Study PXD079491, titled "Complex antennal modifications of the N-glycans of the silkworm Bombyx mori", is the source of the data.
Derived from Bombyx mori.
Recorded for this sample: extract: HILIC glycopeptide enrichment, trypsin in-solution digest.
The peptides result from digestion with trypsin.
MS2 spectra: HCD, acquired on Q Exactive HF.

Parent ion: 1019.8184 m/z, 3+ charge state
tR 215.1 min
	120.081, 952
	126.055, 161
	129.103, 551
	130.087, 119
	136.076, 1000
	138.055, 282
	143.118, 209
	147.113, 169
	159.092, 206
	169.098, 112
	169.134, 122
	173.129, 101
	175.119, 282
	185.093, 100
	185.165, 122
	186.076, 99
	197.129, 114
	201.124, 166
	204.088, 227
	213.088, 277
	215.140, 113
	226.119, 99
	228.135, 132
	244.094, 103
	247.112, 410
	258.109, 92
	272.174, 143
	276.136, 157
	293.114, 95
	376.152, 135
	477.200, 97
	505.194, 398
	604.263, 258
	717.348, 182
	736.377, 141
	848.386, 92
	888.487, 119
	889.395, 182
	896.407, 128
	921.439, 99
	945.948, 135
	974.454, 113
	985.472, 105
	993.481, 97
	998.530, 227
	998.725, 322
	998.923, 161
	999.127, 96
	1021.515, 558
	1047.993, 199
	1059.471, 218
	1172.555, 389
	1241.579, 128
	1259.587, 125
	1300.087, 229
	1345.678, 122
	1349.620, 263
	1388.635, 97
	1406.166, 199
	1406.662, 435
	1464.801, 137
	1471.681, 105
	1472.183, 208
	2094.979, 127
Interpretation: VQQSHGVC[+57.0215]YISFGGQELGFPDYEVLMP
P(correct): 0.99
Other candidates: n/a
Modified residues: carbamidomethylation on C8 | Calculated mass: 3056.4048 Da | Mass error: +9.3 ppm | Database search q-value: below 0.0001 | Stretches of unproven order: V1-Q2, Q3-V7, G13-L17, P20-E23
Identified fragments: y2 at 247.112 | b2 at 228.135 | b7 at 736.377 | b8 at 896.407 | b9 at 1059.471 | b10 at 1172.555 | b11 at 1259.587 | b12 at 1406.662 | b17(2+) at 945.948 | b18(2+) at 974.454 | b19 at 2094.979 | b19(2+) at 1047.993 | b23(2+) at 1300.087 | b24(2+) at 1349.620 | b25(2+) at 1406.166 | b26(2+) at 1471.681 | y7-H2O at 848.386 | b11-H2O at 1241.579 | b12-H2O at 1388.635 | int. IS-CO at 173.129 | int. PD-CO at 185.093 | int. IS at 201.124 | int. PD at 213.088 | int. QE at 258.109 | int. YE at 293.114 | int. PDY at 376.152 | int. PDYE at 505.194 | int. PDYEV at 604.263 | int. PDYEVL at 717.348 | imm F at 120.081 | imm Y at 136.076 | b26(2+) isotope at 1472.183